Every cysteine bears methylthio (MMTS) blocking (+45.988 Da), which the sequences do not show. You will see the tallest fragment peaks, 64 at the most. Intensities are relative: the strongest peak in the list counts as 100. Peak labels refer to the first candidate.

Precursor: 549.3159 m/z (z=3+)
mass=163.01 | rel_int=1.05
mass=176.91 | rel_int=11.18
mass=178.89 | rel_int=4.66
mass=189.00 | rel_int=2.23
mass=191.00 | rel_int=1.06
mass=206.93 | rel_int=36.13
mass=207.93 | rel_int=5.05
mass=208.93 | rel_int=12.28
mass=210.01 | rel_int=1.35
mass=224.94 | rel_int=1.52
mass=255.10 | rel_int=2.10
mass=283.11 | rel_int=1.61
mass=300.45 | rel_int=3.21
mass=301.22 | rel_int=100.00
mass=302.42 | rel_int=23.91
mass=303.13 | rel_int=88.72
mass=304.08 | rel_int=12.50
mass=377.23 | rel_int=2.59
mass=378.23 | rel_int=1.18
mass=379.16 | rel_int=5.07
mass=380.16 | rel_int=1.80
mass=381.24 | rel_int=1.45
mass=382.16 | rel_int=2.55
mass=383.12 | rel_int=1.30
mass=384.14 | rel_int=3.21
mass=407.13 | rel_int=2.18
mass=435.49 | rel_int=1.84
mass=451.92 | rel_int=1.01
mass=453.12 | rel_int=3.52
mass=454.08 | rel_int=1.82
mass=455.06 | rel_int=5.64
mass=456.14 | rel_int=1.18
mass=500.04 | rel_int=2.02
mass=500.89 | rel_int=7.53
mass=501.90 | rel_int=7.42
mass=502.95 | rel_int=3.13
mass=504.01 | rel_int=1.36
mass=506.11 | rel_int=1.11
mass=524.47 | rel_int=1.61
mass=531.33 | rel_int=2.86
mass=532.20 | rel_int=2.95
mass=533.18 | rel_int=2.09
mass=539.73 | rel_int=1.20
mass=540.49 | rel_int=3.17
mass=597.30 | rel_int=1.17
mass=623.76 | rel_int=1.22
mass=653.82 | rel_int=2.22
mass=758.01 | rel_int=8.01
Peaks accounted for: 758.01 b14^2 or y14-18^2
Putative peptide: LPLEAQVEIEAIAHI (confidence 85%)
Modifications: none
Molecular formula: C75H124N18O23
Calculated monoisotopic mass: 1644.9087 Da
Precursor error: +10.4 ppm
Intensity explained: 2%
Bond coverage: 0 of 14
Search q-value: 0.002
From protein: Uncharacterized protein (BEMITA_LOCUS1153, A0A9P0EWB0)
Neutral mass: 1644.926 Da
Order taken from the database: L1-I15

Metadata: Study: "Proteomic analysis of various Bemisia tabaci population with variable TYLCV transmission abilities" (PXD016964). In terms of species, the sample is from Bemisia tabaci. The sample: material: whole adult insects; medium: cotton seedlings. Protease: trypsin. Mass spectrometer: LTQ Orbitrap Velos. Fragment m/z values are accurate only to about 0.5.